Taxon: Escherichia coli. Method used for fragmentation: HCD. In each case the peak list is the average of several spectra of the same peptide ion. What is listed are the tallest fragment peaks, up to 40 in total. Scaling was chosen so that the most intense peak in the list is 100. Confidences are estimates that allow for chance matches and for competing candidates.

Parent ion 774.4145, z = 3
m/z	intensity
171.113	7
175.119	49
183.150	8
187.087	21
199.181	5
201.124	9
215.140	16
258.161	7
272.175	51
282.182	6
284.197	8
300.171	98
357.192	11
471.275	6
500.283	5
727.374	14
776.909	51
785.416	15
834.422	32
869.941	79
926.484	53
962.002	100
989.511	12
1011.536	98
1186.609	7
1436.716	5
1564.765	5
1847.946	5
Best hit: LWVAIADVSYYVRPSTPLDR
Confidence: almost certain
Alternative assignments: n/a
Molecular formula: C108H165N27O30
Monoisotopic mass: 2320.2216 Da
Protein match: Ribonuclease R (rnr, P21499)
Residues: 295-314
Labelled peaks: 962.002 -> y17^2, 300.171 -> b2, 1011.536 -> y18^2, 869.941 -> y15^2, 926.484 -> y16^2, 272.175 -> a2, 776.909 -> y13^2, 175.119 -> y1, 834.422 -> y14^2, 785.416 -> y7, 727.374 -> y12^2, 357.192 -> internal WVA, 284.197 -> internal VAI, 171.113 -> internal VA, 500.283 -> y4, 1436.716 -> y12-NH3